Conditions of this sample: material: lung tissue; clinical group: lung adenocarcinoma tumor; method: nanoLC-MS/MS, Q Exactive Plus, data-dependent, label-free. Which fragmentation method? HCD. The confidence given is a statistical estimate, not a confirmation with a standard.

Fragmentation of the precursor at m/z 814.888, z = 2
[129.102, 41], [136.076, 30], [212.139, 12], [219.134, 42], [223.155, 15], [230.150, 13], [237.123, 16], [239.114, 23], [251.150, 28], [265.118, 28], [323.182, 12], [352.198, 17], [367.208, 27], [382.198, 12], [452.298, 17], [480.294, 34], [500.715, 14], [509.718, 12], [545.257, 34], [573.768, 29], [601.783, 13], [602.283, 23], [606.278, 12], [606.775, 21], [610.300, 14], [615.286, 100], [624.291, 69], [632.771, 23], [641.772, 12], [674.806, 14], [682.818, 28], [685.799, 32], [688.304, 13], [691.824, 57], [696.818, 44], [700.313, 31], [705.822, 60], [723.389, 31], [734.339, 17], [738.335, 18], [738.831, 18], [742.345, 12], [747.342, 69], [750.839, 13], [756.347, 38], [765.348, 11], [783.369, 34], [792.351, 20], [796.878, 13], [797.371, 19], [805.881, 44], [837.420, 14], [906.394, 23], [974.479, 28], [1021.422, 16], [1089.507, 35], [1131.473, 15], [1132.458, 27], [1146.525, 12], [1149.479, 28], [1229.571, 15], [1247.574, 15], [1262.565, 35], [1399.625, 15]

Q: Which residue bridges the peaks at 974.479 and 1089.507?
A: With a residue mass of 115.027, aspartate (D) matches the gap of 115.028.

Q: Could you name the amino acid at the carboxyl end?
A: V (valine).

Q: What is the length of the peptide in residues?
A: 14 amino acid residues.

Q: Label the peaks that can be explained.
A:
219.13 y2 +TV
382.20 y3 +Y
792.35 y7
906.39 y8 +N
1021.42 y9 +D
1149.48 y10 +Q
1262.57 y11 +I
1399.63 y12 +H
700.31 y12^2+
750.84 y13^2+ +T
230.15 b2 +KT
367.21 b3 +H
480.29 b4 +I
837.42 b7 +QDN
974.48 b8 +H
1089.51 b9 +D
545.26 b9^2+
1146.53 b10 +G
573.77 b10^2+
1247.57 b11 +T
624.29 b11^2+
705.82 b12^2+ +Y
756.35 b13^2+ +T
1131.47 y10-18
1132.46 y10-17
212.14 b2-18
1229.57 b11-18
615.29 b11-18^2+
696.82 b12-18^2+
747.34 b13-18^2+
452.30 a4
805.88 precursor-18^2+
223.16 HI-28 internal
237.12 TY-28 internal
239.11 TH internal
251.15 HI internal
265.12 TY internal
352.20 THI internal
136.08 imm Y

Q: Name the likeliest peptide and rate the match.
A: {"KTHIQDNHDGTYTV": "99%"}

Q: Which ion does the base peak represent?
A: At m/z 615.286: b11-18^2+, corresponding to the first 11 residues (KTHIQDNHDGT), charge 2+ after loss of water.

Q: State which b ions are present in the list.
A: b2, b3, b4, b7, b8, b9, b10, b11, b12 and b13.

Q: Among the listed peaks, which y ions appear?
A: y2, y3, y7, y8, y9, y10, y11, y12 and y13.